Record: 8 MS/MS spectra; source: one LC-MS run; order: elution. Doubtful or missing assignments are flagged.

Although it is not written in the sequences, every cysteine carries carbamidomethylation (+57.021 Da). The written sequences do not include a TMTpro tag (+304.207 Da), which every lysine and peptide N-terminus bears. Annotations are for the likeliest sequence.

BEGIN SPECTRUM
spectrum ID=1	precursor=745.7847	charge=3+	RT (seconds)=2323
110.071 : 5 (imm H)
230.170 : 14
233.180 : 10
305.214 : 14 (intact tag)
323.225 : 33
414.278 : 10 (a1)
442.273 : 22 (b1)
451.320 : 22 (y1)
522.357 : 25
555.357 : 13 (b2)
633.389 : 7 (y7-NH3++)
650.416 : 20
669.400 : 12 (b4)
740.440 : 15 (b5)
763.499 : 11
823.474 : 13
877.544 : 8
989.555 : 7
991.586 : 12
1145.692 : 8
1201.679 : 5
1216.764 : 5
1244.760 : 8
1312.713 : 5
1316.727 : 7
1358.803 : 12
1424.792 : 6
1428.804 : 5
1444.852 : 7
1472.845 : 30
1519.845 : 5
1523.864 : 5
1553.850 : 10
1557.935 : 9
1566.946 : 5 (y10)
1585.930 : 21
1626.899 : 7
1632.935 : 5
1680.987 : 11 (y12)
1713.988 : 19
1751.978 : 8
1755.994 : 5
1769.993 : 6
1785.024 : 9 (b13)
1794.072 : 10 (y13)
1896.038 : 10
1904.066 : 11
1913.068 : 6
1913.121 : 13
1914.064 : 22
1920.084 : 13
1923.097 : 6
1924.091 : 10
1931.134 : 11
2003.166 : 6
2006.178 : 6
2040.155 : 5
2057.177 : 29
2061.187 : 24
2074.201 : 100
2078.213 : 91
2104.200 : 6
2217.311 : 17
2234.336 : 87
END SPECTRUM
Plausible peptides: {"HLGGAVNGGADVKK": "highly likely, 90%"}
Calculated mass: 2234.3317 Da
Explained intensity: 16%
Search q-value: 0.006
Protein: Receptor-type tyrosine-protein phosphatase-like N (Ptprn, Q63259)

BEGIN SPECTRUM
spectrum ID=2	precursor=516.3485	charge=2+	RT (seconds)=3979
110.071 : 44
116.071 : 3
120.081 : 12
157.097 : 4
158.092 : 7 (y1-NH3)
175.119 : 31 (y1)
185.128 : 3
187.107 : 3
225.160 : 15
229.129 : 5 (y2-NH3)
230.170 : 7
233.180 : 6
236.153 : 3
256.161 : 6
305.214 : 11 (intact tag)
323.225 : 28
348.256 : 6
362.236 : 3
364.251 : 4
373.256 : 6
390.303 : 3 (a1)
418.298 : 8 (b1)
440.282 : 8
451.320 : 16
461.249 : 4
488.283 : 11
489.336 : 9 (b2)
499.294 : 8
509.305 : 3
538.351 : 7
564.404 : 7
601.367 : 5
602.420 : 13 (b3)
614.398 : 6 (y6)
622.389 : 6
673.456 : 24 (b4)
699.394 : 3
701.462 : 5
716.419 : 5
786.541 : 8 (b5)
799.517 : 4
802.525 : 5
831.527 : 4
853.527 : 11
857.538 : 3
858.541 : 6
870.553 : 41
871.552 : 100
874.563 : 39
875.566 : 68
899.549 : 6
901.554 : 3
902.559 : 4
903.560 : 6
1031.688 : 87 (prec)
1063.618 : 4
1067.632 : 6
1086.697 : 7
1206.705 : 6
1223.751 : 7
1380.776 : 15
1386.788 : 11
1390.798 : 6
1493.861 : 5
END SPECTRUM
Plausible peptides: {"LALALAR": "highly likely, 90%"}
Calculated mass: 1030.6824 Da
Explained intensity: 26%
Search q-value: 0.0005

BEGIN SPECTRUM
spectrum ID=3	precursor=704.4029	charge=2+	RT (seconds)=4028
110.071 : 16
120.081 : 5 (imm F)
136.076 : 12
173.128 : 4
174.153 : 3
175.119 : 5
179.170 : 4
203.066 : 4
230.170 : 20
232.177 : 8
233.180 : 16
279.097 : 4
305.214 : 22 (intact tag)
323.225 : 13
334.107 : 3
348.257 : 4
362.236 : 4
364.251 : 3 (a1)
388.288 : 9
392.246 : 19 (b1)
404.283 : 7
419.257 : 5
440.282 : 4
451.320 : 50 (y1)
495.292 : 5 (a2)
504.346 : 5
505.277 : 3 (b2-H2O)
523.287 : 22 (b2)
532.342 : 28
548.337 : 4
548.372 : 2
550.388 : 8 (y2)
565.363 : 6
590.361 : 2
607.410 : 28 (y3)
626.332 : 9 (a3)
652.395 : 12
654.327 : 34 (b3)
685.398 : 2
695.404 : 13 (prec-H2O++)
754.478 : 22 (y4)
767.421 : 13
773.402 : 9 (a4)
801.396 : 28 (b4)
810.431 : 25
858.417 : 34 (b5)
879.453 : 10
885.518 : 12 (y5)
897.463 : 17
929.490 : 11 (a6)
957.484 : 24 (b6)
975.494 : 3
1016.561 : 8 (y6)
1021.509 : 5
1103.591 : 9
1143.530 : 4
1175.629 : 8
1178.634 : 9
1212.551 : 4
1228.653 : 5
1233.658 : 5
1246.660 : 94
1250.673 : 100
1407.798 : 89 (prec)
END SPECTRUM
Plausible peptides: {"SMMFGVK": "almost certain, 99%"}
Calculated mass: 1406.7911 Da
Explained intensity: 47%
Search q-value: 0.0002
Protein: Kinase suppressor of ras 1 (Ksr1, A0A8I6AAT0)

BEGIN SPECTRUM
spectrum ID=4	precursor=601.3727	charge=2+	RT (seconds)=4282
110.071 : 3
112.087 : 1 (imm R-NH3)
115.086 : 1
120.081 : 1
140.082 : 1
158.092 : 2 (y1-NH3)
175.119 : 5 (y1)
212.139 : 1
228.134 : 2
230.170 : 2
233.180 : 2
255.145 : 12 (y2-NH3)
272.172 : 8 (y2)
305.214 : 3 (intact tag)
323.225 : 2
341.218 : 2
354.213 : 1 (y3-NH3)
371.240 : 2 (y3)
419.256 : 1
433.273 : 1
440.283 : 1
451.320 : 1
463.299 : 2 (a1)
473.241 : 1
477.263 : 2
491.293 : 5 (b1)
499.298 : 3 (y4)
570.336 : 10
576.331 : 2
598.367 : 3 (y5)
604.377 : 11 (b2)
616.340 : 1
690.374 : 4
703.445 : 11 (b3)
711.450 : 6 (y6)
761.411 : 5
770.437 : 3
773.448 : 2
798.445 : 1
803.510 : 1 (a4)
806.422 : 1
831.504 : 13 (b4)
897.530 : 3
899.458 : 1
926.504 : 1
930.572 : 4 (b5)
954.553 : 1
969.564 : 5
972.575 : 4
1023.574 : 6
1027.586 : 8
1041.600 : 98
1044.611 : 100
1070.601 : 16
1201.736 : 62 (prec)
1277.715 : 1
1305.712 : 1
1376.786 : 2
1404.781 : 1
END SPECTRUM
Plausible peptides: {"WLVQVPR": "almost certain, 99%"}
Calculated mass: 1200.7304 Da
Explained intensity: 34%
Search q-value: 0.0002
Protein: AMP deaminase 2 (Ampd2, Q02356)

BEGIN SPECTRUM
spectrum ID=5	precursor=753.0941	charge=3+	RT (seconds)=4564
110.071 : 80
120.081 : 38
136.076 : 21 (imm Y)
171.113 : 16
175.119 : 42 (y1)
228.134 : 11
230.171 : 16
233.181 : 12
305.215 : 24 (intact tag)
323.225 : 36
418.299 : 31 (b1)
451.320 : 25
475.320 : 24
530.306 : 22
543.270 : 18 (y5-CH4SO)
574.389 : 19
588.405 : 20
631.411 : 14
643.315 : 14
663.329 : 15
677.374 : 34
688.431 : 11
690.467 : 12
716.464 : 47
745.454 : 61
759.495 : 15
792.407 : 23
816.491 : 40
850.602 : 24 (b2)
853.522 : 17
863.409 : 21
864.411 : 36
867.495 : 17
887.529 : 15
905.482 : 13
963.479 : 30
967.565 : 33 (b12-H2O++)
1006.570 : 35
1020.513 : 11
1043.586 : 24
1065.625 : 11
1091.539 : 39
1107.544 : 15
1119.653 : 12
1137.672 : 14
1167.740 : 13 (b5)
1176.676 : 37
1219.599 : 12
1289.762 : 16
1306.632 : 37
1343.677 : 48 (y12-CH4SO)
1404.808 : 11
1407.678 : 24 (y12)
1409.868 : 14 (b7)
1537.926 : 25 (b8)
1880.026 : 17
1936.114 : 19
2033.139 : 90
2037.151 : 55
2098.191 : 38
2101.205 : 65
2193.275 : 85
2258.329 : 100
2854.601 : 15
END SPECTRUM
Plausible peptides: {"LKPGYLEQLPGM[Oxidation]MR": "about even, 45%", "LKPGYLEQLPGMM[Oxidation]R": "about even, 45%"}
The site of the modification is ambiguous.

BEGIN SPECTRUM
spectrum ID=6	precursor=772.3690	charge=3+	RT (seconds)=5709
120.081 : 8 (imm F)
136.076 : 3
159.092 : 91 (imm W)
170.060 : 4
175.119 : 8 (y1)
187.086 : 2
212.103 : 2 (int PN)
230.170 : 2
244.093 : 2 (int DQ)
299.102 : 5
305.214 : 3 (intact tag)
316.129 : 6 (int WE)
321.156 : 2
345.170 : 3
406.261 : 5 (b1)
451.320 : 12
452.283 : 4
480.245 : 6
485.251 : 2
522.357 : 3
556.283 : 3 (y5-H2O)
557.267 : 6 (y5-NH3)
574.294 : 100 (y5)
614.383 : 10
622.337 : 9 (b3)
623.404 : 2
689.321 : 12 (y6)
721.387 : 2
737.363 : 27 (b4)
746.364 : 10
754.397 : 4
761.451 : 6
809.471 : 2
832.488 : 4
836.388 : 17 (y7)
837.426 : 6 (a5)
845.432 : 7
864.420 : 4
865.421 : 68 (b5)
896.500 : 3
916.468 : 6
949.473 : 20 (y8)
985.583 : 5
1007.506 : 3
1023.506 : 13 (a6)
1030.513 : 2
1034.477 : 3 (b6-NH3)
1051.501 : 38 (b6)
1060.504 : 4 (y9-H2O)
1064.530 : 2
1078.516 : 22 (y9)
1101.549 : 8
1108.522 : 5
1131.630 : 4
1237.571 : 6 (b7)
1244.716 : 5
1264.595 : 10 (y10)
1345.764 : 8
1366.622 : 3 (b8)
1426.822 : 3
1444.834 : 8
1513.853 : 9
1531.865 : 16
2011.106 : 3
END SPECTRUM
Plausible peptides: {"TSEDQWWELFDPNTSR": "almost certain, 99%"}
Calculated mass: 2314.0827 Da
Explained intensity: 72%
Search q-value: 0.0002
Protein: Rho GTPase-activating protein 39 (Arhgap39, A6HSD4)

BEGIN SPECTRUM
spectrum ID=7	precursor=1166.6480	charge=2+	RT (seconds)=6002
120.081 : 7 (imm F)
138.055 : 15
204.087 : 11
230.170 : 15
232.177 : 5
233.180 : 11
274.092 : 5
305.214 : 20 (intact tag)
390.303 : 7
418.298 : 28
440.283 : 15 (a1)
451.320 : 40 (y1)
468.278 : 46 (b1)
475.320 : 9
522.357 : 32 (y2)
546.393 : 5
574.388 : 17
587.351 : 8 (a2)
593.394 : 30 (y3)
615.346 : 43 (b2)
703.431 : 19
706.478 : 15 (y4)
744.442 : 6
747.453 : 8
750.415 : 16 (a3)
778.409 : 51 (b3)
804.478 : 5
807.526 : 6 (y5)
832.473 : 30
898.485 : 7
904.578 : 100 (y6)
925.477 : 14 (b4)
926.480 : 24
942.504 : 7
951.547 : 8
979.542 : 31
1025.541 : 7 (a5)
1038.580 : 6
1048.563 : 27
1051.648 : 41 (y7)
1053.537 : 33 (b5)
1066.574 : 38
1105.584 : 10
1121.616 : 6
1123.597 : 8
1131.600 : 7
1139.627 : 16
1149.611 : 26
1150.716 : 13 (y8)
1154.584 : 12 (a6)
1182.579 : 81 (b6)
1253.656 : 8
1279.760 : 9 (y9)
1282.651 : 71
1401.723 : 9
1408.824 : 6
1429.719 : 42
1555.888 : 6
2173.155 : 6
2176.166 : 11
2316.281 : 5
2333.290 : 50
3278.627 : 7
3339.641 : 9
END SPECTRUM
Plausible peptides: {"YFYFQEVFPTLAAK": "almost certain, 99%"}
Calculated mass: 2331.2800 Da
Explained intensity: 50%
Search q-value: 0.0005
Protein: Programmed cell death 6-interacting protein (Pdcd6ip, Q9QZA2)

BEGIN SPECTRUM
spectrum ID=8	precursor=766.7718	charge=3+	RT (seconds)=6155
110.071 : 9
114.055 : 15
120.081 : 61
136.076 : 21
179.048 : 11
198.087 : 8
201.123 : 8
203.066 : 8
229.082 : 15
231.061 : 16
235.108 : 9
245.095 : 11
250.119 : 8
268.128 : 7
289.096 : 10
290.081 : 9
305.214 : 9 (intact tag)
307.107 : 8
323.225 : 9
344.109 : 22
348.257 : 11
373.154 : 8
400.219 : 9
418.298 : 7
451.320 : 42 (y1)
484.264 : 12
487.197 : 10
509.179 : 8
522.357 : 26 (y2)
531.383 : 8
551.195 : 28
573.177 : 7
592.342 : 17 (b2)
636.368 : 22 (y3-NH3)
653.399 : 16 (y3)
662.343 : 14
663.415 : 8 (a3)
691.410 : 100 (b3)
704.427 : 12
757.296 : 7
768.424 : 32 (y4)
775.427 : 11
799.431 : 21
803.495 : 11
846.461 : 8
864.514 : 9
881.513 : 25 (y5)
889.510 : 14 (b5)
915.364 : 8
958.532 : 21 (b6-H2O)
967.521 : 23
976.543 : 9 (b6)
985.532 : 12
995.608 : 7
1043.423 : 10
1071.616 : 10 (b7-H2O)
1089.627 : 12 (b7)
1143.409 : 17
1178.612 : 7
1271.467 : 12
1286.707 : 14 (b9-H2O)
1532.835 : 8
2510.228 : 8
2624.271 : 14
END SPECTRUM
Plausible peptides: {"TWVPTSLQSLIDMAK": "almost certain, 99%"}
Calculated mass: 2297.2950 Da
Explained intensity: 39%
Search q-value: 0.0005
Protein: Tuftelin-interacting protein 11 (Tfip11, Q5U2Y6)

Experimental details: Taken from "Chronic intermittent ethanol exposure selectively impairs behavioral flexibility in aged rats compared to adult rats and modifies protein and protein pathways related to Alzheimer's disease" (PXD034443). Organism of origin: Rattus norvegicus. Sample details: material: hippocampus; time: aged (70 weeks old at start); tmt mix: ethanol gavage and water gavage rats; fraction: 21. The protease here was trypsin. Which instrument? Q Exactive HF.